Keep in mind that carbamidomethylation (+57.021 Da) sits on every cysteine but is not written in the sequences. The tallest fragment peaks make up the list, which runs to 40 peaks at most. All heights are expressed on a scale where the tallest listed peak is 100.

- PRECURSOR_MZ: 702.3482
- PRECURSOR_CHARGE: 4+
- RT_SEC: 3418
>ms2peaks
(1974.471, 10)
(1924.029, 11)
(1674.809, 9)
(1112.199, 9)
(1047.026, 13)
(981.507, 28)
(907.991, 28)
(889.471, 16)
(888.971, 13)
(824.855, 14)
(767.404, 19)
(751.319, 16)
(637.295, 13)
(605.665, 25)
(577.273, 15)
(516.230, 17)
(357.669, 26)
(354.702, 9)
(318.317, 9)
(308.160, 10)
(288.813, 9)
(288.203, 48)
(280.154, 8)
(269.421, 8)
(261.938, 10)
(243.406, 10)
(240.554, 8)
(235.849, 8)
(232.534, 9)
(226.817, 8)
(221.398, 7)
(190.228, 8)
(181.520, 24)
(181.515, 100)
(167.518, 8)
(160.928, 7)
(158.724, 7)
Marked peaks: y2 +IR at 288.20, y14²⁺ at 767.40, y17²⁺ +WLE at 981.51, y18²⁺ +M at 1047.03, b6 at 577.27, b7²⁺ +H at 357.67, b9²⁺ +MW at 516.23, b11²⁺ +LE at 637.30
Interpretation: HGPDGLHMWLEPSDRGVVYGSLDIR
Confidence: 90%
Not ruled out: none
PTMs: none
Monoisotopic mass: 2805.3657 Da
Error: -0.7 ppm
Share of listed intensity explained: 30%
Bond coverage: 6 of 24
Protein: Nephrocystin 3-like N-terminal domain-containing protein (CHLRE_01g039500v5, A0A2K3E799)
Location: 219-243
Neutral mass: 2805.364 Da

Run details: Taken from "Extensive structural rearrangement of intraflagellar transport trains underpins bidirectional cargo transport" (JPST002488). Taxon: Chlamydomonas reinhardtii. Deciliated cilia cross-linked in situ with 1 mM DSSO, acetone precipitated, reduced, alkylated, digested with trypsin/LysC, C18 desalted, fractionated by Superdex 30 size exclusion chromatography; Orbitrap Eclipse LC-MS with FAIMS at several compensation voltages. Experimental condition: strain: CC-4422 (dhc1b-3, mt+); genotype: dhc1b-3 temperature-sensitive dynein-2 heavy chain mutant; material: cilia; treatment: 34 °C for 10 hours, in situ DSSO cross-linking; medium: Tris-acetate-phosphate (TAP); extract: DSSO cross-linked peptides, size exclusion chromatography fraction; fraction: SEC C4. The enzyme used for digestion was trypsin. The instrument in this experiment was Orbitrap Eclipse.